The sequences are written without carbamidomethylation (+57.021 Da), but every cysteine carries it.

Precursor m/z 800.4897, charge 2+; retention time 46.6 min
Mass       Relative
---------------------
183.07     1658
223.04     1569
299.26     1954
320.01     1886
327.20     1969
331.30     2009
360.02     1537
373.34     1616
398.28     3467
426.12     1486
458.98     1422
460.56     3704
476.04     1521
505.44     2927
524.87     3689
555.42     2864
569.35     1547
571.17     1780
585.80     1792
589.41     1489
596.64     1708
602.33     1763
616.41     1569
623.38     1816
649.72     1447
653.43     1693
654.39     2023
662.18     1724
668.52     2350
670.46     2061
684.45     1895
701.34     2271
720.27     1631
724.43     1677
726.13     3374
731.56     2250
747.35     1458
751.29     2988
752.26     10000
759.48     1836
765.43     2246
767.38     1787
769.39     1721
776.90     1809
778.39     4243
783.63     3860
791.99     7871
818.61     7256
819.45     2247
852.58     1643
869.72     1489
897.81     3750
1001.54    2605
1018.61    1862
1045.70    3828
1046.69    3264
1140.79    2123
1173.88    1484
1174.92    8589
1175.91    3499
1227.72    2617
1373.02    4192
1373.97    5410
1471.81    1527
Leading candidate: KVVVENISSALSILK
Assignment confidence: 99%
Formula: C72H130N18O22 | Share of listed intensity explained: 31% | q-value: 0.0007 | Measured neutral mass: 1598.965 Da | Order not shown by the fragments: K1-V2, N6-I7, S9-L11, I13-K15
Peak assignments: 299.26 a3, 327.20 b3, 373.34 y3, 460.56 y4, 555.42 b5, 571.17 b11++, 731.56 y7, 818.61 y8, 819.45 y8 isotope, 852.58 b8-NH3, 869.72 b8, 1045.70 y10, 1140.79 b11, 1174.92 y11, 1175.91 y11 isotope, 1227.72 b12, 1373.02 y13

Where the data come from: The sample was sourced from Arabidopsis thaliana. Affinity proteomics to find proteins associated with the calcium-dependent protein kinase CPK28 in Arabidopsis. YFP-tagged CPK28 was immunoprecipitated from complementing transgenic lines and compared with control baits CPK5-YFP, NSL1-YFP and Lti6B-GFP across three independent experimental replicates. Sample details: extract: anti-GFP immunoprecipitation. Digestion was done with trypsin. Instrument of acquisition: Orbitrap Fusion. The fragment scans are low resolution (about ±0.5 m/z).